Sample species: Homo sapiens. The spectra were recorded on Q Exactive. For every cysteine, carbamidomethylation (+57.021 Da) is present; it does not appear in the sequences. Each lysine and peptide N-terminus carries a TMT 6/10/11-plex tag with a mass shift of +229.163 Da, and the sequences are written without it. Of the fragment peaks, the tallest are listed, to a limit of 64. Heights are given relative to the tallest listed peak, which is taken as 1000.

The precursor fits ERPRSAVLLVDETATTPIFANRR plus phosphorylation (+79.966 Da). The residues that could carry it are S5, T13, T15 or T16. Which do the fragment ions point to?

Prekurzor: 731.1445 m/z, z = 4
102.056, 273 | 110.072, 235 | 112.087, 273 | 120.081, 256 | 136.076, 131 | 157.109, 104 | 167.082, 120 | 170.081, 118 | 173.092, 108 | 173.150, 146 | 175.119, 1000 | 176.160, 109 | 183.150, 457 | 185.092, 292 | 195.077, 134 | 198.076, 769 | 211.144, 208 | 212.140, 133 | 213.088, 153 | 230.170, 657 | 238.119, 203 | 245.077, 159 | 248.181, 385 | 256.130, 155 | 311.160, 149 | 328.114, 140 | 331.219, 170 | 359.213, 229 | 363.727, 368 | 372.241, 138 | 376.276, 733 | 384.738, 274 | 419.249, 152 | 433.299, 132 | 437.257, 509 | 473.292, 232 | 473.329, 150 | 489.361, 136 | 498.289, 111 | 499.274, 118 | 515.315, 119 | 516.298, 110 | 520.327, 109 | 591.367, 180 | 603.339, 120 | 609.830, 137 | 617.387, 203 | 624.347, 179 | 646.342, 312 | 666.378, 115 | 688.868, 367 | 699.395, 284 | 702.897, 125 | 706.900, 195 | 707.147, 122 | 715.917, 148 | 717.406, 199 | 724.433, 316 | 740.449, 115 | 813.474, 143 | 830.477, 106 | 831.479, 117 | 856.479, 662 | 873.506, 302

The site is S5, that is, ERPRS(+79.97)AVLLVDETATTPIFANRR. Looking at b8^2+ at 609.830, y11^2+ at 624.347 and y12^2+ at 688.868, the match is with S5, not with T13. The fragment evidence, b8^2+ at 609.830, y11^2+ at 624.347 and y12^2+ at 688.868, agrees with S5 but not with T15. A fit to b8^2+ at 609.830, y11^2+ at 624.347 and y12^2+ at 688.868 is obtained with S5 and not with T16.

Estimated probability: 0.99
Fragment matches: imm E 102.056, imm R-NH3 112.087, imm F 120.081, y1-H2O 157.109, y1 175.119, tag ion 230.170, y2 331.219, b1 359.213, b4^2+ 384.738, b5-H3PO4^2+ 419.249, y7^2+ 437.257, b2-NH3 498.289, y4-NH3 499.274, b2 515.315, y4 516.298, b8^2+ 609.830, b9-H3PO4^2+ 617.387, y11^2+ 624.347, y5-NH3 646.342, b9^2+ 666.378, y12^2+ 688.868, int. PIFANR 699.395, b10-H2O^2+ 706.900, b11-H3PO4^2+ 724.433, y7-NH3 856.479, y7 873.506